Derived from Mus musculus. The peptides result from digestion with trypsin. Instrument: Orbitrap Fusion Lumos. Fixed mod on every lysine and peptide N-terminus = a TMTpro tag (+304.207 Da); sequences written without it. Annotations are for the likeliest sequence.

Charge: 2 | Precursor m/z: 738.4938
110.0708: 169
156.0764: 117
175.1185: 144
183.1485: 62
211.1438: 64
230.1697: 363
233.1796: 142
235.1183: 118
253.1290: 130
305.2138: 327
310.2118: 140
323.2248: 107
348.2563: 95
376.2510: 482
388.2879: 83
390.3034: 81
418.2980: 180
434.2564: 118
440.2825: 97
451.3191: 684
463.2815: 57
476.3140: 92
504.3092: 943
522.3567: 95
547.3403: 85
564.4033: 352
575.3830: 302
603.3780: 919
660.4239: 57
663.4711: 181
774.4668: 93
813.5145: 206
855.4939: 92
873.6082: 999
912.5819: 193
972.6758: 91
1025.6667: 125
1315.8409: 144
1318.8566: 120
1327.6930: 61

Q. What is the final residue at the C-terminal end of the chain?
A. Lysine, i.e. K.

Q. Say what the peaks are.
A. 451.3191: y1 | 564.4033: y2 | 663.4711: y3 | 873.6082: y5 | 972.6758: y6 | 376.2510: b1 | 504.3092: b2 | 603.3780: b3 | 813.5145: b5 | 912.5819: b6 | 1025.6667: b7 | 348.2563: a1 | 476.3140: a2 | 575.3830: a3 | 183.1485: PL-CO internal | 211.1438: PL internal | 310.2118: VPL internal | 305.2138: cleaved tag

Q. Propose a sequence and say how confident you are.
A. {"AQVPLVIK": 0.99}

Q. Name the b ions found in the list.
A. b1, b2, b3, b5, b6 and b7.

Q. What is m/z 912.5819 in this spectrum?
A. At m/z 912.5819 the ion is b6, which denotes the first 6 residues (AQVPLV), charge 1+.